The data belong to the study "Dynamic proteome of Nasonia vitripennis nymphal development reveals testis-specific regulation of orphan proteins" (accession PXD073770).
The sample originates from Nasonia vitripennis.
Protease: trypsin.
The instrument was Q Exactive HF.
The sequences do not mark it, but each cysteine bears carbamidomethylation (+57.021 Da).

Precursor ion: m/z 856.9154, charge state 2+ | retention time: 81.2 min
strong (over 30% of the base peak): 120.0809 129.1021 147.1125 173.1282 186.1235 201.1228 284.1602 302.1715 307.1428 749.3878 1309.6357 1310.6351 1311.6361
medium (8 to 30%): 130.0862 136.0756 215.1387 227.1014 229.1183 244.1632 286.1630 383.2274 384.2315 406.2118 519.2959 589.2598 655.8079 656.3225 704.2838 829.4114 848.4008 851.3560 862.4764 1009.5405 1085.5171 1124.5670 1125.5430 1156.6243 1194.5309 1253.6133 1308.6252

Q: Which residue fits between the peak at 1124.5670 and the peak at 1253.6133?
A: Delta = 129.0463; match: glutamate (E) (residue mass 129.0426).

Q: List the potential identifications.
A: (-17.03)-QYGKEDFITELVCK
ID confidence: secure

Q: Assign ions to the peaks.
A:
307.1428: y2
129.1021: y1-H2O
749.3878: y6
147.1125: y1
120.0809: imm(F)
406.2118: y3
589.2598: b5
136.0756: imm(Y)
704.2838: b6
1253.6133: y10
1124.5670: y9
519.2959: y4
1194.5309: b10
130.0862: y1-NH3
862.4764: y7
1009.5405: y8
848.4008: p-NH3++
851.3560: b7